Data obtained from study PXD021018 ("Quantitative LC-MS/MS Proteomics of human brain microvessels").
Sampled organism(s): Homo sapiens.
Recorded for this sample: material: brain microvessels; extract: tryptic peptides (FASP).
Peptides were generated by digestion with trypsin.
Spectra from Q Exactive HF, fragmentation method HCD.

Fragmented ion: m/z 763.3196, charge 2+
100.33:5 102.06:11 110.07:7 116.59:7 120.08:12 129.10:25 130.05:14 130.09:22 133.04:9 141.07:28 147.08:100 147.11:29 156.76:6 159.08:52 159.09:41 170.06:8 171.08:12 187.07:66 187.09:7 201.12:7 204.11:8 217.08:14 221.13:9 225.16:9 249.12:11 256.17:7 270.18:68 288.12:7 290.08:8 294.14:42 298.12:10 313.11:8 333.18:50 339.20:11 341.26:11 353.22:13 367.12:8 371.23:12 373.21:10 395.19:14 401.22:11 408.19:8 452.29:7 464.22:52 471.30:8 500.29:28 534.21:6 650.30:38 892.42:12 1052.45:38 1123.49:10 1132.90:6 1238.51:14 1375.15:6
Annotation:
ion	m/z
y1 +K	147.11
y3 +GE	333.18
y4 +M	464.22
y5 +W	650.30
y7 +EL	892.42
y8 +C[+57.0215]	1052.45
y9 +A	1123.49
y10 +D	1238.51
b2 +GE	187.07
b3 +T	288.12
y1-H2O	129.10
y1-NH3	130.09
a2	159.08
internal TD	217.08
internal C[+57.0215]E	290.08
imm E	102.06
imm C(cam)	133.04
imm W	159.09
Peptide: GETDAC[+57.0215]ELWMGEK (confidence 99%)
Mods: carbamidomethylation on C6; Formula: C63H96N16O24S2; Calculated monoisotopic mass: 1524.6225 Da; Explained intensity: 48%; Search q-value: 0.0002; Neutral mass: 1524.625 Da; Cleavage: one end was not made by the enzyme